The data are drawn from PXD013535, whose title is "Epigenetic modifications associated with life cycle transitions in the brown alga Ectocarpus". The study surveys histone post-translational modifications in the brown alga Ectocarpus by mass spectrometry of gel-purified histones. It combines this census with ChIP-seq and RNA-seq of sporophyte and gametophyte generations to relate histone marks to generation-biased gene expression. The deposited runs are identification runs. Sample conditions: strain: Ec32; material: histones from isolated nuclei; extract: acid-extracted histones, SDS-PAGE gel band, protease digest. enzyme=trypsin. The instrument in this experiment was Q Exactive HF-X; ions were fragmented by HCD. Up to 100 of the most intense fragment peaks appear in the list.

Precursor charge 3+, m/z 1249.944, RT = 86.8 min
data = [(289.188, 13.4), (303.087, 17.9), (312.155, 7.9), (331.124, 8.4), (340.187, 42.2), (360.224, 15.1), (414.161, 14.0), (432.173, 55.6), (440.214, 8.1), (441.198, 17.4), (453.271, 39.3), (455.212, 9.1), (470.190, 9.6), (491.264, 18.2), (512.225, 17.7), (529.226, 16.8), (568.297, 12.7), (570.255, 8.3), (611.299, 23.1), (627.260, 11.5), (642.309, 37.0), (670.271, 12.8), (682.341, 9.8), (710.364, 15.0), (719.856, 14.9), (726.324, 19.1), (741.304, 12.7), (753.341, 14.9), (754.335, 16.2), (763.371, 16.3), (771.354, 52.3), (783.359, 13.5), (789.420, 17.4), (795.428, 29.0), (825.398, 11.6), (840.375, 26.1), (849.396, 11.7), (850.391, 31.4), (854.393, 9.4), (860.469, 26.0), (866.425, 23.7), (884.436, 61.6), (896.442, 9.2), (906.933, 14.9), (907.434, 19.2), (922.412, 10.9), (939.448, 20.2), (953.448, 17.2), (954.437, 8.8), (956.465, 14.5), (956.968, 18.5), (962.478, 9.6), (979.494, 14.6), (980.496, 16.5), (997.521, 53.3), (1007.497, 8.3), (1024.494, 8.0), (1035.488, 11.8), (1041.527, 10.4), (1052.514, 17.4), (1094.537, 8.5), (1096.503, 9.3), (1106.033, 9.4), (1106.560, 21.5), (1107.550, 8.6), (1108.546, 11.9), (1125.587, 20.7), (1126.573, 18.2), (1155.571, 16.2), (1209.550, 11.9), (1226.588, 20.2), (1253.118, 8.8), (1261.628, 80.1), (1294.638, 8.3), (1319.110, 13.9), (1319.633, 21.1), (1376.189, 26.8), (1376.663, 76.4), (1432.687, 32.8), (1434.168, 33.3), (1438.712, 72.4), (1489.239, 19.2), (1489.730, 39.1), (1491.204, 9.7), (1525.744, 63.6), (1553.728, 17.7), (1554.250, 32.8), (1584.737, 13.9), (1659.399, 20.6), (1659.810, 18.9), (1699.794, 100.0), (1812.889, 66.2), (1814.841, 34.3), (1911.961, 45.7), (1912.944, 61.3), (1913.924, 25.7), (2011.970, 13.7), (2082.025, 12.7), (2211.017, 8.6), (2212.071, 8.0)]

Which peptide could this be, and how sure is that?
TTNDPIELINDPDVEAVVIC(+71.04)SPTDQHAGQIMAAAK, high

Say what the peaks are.
1699.794 y16; 1261.628 y24++; 1438.712 y14; 1812.889 y17; 1525.744 y15; 884.436 b8; 432.173 b4; 997.521 b9; 771.354 b7; 1911.961 y18; 340.187 int. PIE; 453.271 int. PIEL; 1489.730 y28++ 13C; 642.309 b6; 1432.687 y27++; 850.391 y16++; 860.469 y9; 866.425 b8-H2O; 611.299 int. PDVEAV; 1125.587 y11; 1226.588 b11; 907.434 y17++ 13C; 1489.239 y28++; 956.968 y18++ 13C; 491.264 y5; 789.420 y8; 441.198 int. PDVE; 529.226 b5; 980.496 b9-NH3; 763.371 y15++; 1155.571 y22++; 754.335 b7-NH3; 360.224 y4; 719.856 y14++; 753.341 b7-H2O; 906.933 y17++; 979.494 b9-H2O; 956.465 y18++; 414.161 b4-H2O; 1319.110 y25++; 289.188 y3; 2082.025 y20; 1209.550 b11-NH3; 1108.546 y11-NH3; 1041.527 y20++; 1106.033 y21++; 455.212 int. DPIE; 1253.118 y24-NH3++; 1094.537 b10-NH3; 331.124 int. TND; 440.214 int. NDPI; 312.155 int. PDV

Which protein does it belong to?
Inositol 2-dehydrogenase (Esi_0022_0162, D8LIK6), residues 54 to 88.